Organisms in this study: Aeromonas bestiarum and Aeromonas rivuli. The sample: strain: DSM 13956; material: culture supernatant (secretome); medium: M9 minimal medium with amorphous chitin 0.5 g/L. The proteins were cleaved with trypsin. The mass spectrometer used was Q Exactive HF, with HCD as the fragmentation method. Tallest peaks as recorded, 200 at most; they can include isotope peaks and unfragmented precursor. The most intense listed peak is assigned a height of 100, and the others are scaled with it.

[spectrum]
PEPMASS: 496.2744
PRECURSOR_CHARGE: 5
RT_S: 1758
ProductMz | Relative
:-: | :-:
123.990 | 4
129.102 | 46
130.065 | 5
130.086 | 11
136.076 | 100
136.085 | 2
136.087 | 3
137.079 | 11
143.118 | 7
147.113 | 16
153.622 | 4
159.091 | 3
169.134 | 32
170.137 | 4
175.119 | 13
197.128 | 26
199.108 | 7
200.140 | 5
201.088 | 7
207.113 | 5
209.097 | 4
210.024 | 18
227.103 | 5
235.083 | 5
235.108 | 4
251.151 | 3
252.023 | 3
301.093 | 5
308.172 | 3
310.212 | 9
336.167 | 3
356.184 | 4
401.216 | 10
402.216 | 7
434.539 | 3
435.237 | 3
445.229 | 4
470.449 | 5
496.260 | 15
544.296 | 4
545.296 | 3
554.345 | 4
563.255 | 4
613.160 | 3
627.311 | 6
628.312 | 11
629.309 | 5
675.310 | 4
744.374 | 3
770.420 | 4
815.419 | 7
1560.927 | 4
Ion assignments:
- 147.113: y1
- 554.345: y5
- 770.420: y7
- 445.229: b4
- 544.296: b5
- 308.172: b6^2
- 744.374: b7
- 815.419: b8
- 129.102: y1-H2O
- 130.086: y1-NH3
- 356.184: b3-H2O
- 310.212: internal IPV
- 136.076: immonium Y
- 137.079: immonium Y isotope
Peptide call: HVHAVAEAYGIPVILHTDHAAKK, 90%
Calculated mass: 2476.3339 Da | Matched intensity: 46% | Bonds covered: 8 of 22 | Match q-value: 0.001 | From protein: Fructose-bisphosphate aldolase (fbaA, A0AAP4N2Q8) | Precursor neutral mass: 2476.336 Da